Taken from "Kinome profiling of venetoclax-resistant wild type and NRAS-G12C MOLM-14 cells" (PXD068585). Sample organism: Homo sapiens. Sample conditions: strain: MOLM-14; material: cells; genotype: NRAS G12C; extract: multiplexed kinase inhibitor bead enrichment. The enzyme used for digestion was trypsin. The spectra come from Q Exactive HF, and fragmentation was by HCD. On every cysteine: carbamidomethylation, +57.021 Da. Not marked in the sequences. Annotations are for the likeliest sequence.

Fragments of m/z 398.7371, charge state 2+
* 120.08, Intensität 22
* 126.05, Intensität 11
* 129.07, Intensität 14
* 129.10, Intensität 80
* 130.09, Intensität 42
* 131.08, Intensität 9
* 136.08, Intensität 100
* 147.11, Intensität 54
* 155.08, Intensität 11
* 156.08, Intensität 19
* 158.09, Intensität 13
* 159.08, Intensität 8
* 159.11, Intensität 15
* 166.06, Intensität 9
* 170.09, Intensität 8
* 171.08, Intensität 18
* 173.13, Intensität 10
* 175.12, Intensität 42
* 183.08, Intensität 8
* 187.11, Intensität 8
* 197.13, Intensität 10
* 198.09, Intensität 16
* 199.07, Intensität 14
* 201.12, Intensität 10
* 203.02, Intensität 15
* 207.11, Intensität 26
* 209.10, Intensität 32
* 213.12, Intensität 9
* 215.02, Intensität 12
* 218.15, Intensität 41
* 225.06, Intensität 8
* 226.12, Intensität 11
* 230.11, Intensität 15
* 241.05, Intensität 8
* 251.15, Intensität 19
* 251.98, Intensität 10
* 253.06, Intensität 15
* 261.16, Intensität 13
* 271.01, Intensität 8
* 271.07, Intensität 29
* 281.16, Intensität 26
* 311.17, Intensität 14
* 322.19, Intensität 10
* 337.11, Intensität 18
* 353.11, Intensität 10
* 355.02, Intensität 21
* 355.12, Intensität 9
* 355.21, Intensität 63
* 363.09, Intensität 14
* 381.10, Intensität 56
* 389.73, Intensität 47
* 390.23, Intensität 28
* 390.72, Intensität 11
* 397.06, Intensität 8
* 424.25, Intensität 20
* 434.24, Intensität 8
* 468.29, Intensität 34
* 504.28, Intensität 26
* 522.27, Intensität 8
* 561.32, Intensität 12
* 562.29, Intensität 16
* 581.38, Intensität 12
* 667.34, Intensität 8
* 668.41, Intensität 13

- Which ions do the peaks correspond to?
  y1 147.11, y2 218.15, y3 355.21, y4 468.29, y5 581.38, y6 668.41, y1-H2O 129.10, y1-NH3 130.09, y2-NH3 201.12, b2-H2O 198.09, b2-NH3 199.07, b3-H2O 311.17, b4-H2O 424.25, b5-H2O 561.32, b5-NH3 562.29, b5-H2O^2 281.16, precursor-H2O^2 389.73, int IHA 322.19

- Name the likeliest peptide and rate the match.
  QSIIHAK
Match confidence: 99%

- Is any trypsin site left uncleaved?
  Missed sites: 0.

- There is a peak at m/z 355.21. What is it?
  The m/z 355.21 peak is y3, meaning the last 3 residues (HAK), charge 1+.

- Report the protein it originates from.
  Mitogen-activated protein kinase 14 (MAPK14, Q16539), residues 60 to 66.

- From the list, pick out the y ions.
  y1, y2, y3, y4, y5 and y6.